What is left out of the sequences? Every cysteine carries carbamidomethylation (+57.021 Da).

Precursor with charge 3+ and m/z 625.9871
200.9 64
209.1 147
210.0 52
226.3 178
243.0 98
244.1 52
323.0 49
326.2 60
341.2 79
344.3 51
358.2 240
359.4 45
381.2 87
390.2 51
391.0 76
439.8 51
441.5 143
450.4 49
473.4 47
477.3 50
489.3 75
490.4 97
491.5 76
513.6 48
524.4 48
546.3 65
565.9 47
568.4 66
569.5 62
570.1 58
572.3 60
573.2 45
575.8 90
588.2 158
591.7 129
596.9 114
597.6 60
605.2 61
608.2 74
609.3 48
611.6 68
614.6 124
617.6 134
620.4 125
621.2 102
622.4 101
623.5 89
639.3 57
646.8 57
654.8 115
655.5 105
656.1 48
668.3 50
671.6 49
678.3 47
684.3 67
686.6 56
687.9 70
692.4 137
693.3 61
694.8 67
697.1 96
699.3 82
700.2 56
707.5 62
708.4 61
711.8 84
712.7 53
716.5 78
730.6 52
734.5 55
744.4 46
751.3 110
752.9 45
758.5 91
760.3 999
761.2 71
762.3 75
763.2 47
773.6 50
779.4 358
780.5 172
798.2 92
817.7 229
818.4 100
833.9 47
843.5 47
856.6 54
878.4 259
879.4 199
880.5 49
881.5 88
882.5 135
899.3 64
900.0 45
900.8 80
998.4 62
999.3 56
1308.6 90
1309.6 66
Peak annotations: y4 (490.4); y6 +AM (692.4); y7 +S (779.4); y8 +V (878.4); y8^2+ (439.8); y9^2+ +V (489.3); y12 +N[+0.9840]DT (1308.6); y12^2+ (654.8); y13^2+ +L (711.8); y14^2+ +P (760.3); y15^2+ +D (817.7); b2 +NK (243.0); b3 +D (358.2); b5 +PL (568.4); b7 +N[+0.9840]D (798.2); b8 +T (899.3); b8^2+ (450.4); b9 +V (998.4); y3-H2O (344.3); b3-NH3 (341.2); b8-H2O^2+ (441.5); y16^3+ or y11-H2O^2+ (588.2); y16^2+ or b8-H2O (881.5); b3 isotope (359.4); y6 isotope (693.3); y7 isotope (780.5); y12 isotope (1309.6)
Interpretation: NKDPLN[+0.9840]DTVVSAMKQSK
Probability correct: 95%
Other possibilities: none in contention
Modifications: deamidation on N6
Formula: C78H134N22O29S
Theoretical neutral mass: 1874.9408 Da
Species: Caenorhabditis elegans

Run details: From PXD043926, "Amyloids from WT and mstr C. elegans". Species sampled: Caenorhabditis elegans. Proteolysis: trypsin. Fragment spectra were generated by HCD and measured on Orbitrap Fusion Lumos. Fragment m/z values are accurate only to about 0.5.